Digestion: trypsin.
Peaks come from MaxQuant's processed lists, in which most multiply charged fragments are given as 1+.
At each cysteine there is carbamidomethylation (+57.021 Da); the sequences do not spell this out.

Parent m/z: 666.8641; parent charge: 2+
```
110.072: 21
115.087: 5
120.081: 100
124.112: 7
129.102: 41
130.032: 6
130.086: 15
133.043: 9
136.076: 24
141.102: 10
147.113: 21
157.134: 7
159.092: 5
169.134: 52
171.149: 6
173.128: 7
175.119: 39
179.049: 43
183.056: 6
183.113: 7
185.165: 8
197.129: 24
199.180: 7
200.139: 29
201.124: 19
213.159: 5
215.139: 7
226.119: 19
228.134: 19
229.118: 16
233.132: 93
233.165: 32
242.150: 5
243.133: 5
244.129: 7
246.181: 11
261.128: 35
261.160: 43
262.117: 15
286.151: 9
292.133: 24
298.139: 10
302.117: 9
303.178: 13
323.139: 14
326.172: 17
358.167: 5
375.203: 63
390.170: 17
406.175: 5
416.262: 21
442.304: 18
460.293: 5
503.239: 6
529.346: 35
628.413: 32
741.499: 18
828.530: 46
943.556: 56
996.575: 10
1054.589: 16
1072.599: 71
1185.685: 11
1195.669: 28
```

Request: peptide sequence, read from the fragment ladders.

The 2+ precursor ion, m/z 666.8641, has neutral mass 1331.714 Da.

Reading from the C-terminal end, the y series starts at water plus a proton (19.018):
y1 175.119: +156.101 = R
y2 303.178: +128.059 = Q
y3 416.262: +113.084 = L/I
y4 529.346: +113.084 = L/I
y5 628.413: +99.067 = V
y6 741.499: +113.086 = L/I
y7 828.530: +87.031 = S
y8 943.556: +115.026 = D
y9 1072.599: +129.043 = E
y10 1185.685: +113.086 = L/I
The last y ion falls 147.04 short of MH+, which corresponds to M(+15.99)

b ladder, starting at 1.007 for a proton, read from the N-terminus:
b2 261.128: +260.121 = perhaps L/I + M(+15.99), or P + Y (order unknown)
b3 390.170: +129.042 = E

M(+15.99)LEDSLVLLQR matches; calculated mass 1331.712 Da. Telling L from I takes more than these masses.

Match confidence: 99%
Peak labels: 175.119 y1, 197.129 b2-64, 233.132 a2, 261.128 b2, 286.151 y2-17, 303.178 y2, 326.172 b3-64, 390.170 b3, 416.262 y3, 529.346 y4, 628.413 y5, 741.499 y6, 828.530 y7, 943.556 y8, 1054.589 y9-18, 1072.599 y9, 1185.685 y10